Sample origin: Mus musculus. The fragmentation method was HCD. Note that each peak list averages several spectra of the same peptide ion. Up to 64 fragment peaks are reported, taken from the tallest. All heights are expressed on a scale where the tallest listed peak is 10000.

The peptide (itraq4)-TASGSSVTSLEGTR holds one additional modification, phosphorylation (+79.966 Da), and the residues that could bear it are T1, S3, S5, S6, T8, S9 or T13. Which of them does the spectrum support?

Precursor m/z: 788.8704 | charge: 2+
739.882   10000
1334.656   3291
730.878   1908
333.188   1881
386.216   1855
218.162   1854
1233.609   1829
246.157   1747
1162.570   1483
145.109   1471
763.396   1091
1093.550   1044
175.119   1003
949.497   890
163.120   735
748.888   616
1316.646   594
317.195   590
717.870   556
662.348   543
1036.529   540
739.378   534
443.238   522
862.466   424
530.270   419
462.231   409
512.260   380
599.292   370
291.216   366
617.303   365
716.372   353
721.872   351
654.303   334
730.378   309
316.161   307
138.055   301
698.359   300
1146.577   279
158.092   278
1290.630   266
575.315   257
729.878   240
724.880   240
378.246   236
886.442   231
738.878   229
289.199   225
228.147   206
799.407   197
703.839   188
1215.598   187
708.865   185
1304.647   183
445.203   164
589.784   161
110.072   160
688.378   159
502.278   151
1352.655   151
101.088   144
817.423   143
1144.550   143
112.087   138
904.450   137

The modified residue is S3: (itraq4)-TAS(ph)GSSVTSLEGTR. b1 at 246.157 and b2 at 317.195 can be explained by S3 but not by T1. y10 at 1036.529 and y11 at 1093.550 can be matched with the modification on S3, but not with it on S5. The signal assigned to y9 at 949.497, y10 at 1036.529 and y11 at 1093.550 is compatible with S3 and not with S6.

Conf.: firm, 99%
Peak identities:
ion	m/z
precursor-H3PO4++	739.88
y3	333.19
b3-H3PO4	386.22
a1	218.16
y13-H3PO4	1233.61
b1	246.16
y12-H3PO4	1162.57
cleaved tag	145.11
y7	763.40
y11	1093.55
y1	175.12
y9	949.50
b2	317.20
y6	662.35
y10	1036.53
b4-H3PO4	443.24
y8	862.47
b5-H3PO4	530.27
y4	462.23
b6-H3PO4	617.30
b7-H3PO4	716.37
y3-NH3	316.16
b11-H3PO4	1146.58
y1-NH3	158.09
y5	575.32
a2	289.20
b13-H3PO4	1304.65
y4-NH3	445.20
b8-H3PO4	817.42
imm R-NH3	112.09
b9-H3PO4	904.45